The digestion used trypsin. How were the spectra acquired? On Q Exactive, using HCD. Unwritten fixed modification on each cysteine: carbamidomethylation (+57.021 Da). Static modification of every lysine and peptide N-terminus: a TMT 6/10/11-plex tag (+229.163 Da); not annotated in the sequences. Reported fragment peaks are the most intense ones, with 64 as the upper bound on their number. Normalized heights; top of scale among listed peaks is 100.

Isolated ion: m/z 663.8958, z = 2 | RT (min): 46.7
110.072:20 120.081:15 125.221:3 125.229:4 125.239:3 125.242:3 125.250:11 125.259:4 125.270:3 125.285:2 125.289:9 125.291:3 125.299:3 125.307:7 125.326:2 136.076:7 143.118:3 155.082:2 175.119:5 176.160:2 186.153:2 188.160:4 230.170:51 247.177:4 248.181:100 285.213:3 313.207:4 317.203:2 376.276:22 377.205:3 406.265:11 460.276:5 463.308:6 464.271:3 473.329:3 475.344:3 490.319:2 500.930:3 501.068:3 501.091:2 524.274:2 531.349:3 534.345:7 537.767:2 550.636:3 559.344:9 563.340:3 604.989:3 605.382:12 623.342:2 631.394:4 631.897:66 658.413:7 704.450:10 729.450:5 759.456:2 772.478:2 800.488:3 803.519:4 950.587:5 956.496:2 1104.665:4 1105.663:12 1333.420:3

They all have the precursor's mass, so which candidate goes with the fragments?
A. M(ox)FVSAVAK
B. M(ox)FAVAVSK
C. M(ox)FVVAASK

C. b and y ions that find a matching peak: 7 for A, 6 for B and 10 for C.

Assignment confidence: firm
Fragment matches: 631.897 = precursor-CH4SO++, 230.170 = tag ion, 376.276 = y1, 120.081 = immonium F, 605.382 = y4, 704.450 = y5, 559.344 = b3-CH4SO, 534.345 = y3, 658.413 = b4-CH4SO, 463.308 = y2, 460.276 = b2-CH4SO, 729.450 = b5-CH4SO, 950.587 = y7, 803.519 = y6, 377.205 = b1, 800.488 = b6-CH4SO, 623.342 = b3, 524.274 = b2